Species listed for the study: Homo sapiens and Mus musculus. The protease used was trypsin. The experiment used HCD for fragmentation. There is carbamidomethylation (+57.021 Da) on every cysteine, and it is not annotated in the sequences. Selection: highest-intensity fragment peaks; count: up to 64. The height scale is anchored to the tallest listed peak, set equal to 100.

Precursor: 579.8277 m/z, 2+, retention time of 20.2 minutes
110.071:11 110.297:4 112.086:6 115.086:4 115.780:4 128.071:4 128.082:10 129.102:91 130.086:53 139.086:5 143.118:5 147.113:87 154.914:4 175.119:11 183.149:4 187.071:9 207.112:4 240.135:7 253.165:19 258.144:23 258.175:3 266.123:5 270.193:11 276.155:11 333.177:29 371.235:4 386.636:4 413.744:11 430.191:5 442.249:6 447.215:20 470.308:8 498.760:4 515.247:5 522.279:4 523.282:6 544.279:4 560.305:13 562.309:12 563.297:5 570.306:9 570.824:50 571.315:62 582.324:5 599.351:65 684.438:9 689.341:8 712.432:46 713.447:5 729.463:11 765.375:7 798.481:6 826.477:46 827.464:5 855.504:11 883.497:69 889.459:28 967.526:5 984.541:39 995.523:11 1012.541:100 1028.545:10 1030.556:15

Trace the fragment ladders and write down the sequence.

Given a precursor m/z of 579.8277 and a charge of 2+, the neutral mass equals 1157.641 Da.

y series, C-terminal end first, starting from the mass of water plus a proton (19.018):
y1 147.113: +128.095 = K
y2 276.155: +129.042 = E
y3 333.177: +57.022 = G
y4 447.215: +114.038 = N
y5 560.305: +113.090 = L/I
y6 689.341: +129.036 = E
y8 889.459: +200.118 = a gap that fits L/I + S, or T + V (order open)
Step from the final y ion to the whole peptide (MH+): 269.19 = a gap that fits L/I + R (order open)

b-ion series, N-terminus onward, starting at 1.007 (a proton):
b2 270.193: +269.186 = a gap that fits L/I + R (order open)
b3 371.235: +101.042 = T
b4 470.308: +99.073 = V
b5 599.351: +129.043 = E
b6 712.432: +113.081 = L/I
b7 826.477: +114.045 = N
b8 883.497: +57.020 = G
b9 1012.541: +129.044 = E
Difference between MH+ less water and the last b ion: 128.10 = K

These steps get as far as {269.186}TVELNGEK, leaving the gaps open. L = Leu or Ile.

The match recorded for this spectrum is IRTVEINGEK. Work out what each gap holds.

269.186: IR, 269.185 by calculation
Peptide mass: 1157.640 Da (calculated).

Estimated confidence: 99%
Peak labels: imm R-NH3 at 112.09, y1-H2O at 129.10, y1-NH3 at 130.09, y1 at 147.11, int. GE at 187.07, b2-NH3 at 253.17, y2-H2O at 258.14, b2 at 270.19, y2 at 276.16, y3 at 333.18, b3 at 371.24, b7 2+ at 413.74, y4-NH3 at 430.19, b8 2+ at 442.25, y4 at 447.22, b4 at 470.31, y9 2+ at 523.28, y5 at 560.31, precursor-H2O 2+ at 570.82, precursor-NH3 2+ at 571.32, b5-NH3 at 582.32, b5 at 599.35, a6 at 684.44, y6 at 689.34, b6 at 712.43, a7 at 798.48, b7 at 826.48, a8 at 855.50, b8 at 883.50, y8 at 889.46, a9 at 984.54, b9-NH3 at 995.52, b9 at 1012.54, y9-NH3 at 1028.55